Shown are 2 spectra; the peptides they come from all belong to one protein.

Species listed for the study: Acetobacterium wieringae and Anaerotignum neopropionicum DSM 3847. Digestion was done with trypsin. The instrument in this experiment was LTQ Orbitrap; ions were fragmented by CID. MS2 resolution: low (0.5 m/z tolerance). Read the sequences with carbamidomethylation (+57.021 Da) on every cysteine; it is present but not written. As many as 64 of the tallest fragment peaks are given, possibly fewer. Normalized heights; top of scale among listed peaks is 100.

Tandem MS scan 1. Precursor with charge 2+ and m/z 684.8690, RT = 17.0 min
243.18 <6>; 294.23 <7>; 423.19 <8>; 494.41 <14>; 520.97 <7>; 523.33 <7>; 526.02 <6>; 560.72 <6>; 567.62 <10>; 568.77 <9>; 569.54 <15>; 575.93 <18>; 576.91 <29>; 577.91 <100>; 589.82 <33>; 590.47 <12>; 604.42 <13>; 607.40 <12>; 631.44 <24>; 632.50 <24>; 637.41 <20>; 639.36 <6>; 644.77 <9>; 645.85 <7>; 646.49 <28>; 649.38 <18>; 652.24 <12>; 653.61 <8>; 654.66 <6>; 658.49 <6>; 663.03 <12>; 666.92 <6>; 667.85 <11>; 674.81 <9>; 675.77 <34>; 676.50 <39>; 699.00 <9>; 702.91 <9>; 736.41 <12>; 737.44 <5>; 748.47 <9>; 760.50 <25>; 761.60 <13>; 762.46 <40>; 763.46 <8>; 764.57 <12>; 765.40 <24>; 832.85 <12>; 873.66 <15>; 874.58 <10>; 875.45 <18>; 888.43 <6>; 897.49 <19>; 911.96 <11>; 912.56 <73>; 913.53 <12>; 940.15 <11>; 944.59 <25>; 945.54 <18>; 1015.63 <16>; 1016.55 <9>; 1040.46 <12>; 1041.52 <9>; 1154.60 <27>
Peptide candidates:
1. TINKFQNTQFK: 99%
Peak annotations:
- y9^2, 577.91
- y7, 912.56
- prec-H2O^2, 675.77
- y9, 1154.60
- y6, 765.40
- y5, 637.41
- b5, 604.42
- y7 isotope, 913.53
- y8, 1040.46
- y8 isotope, 1041.52
- y6-NH3, 748.47
- y4, 523.33
- y2, 294.23
- y8^2, 520.97

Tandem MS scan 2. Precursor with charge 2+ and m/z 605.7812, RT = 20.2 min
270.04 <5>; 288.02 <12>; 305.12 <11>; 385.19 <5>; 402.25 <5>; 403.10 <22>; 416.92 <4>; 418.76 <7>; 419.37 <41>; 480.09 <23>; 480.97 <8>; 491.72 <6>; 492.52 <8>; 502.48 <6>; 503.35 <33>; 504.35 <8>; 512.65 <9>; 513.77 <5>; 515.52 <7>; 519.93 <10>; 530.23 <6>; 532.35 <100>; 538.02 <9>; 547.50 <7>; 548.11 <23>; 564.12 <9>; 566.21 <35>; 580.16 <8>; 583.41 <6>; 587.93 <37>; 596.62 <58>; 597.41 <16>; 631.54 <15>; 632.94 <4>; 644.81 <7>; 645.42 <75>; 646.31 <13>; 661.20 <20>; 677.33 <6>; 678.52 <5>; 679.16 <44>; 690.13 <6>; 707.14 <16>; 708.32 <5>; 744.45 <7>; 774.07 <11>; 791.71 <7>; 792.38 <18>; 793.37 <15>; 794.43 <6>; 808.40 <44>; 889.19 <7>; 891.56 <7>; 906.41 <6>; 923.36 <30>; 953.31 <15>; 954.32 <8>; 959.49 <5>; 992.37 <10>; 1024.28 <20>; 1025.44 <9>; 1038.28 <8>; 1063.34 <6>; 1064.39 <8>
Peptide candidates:
1. DGDDYIINGTK: 99%
Peak annotations:
- y5, 532.35
- y6, 645.42
- prec-H2O^2, 596.62
- y7, 808.40
- b6, 679.16
- y4, 419.37
- b5, 566.21
- y8, 923.36
- b5-H2O, 548.11
- b4, 403.10
- b6-H2O, 661.20
- b7, 792.38
- y6 isotope, 646.31
- b3, 288.02
- y3, 305.12
- y9^2, 519.93
- b10, 1064.39
- y4-NH3, 402.25
- b3-H2O, 270.04
- b4-H2O, 385.19

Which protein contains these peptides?
Acyl-CoA dehydrogenase (acdA_1, A0A136WBL6, Anaerotignum neopropionicum).

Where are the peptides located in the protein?
DGDDYIINGTK (144-154), TINKFQNTQFK (274-284).

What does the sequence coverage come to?
Of 379 residues, they cover 22 (6%).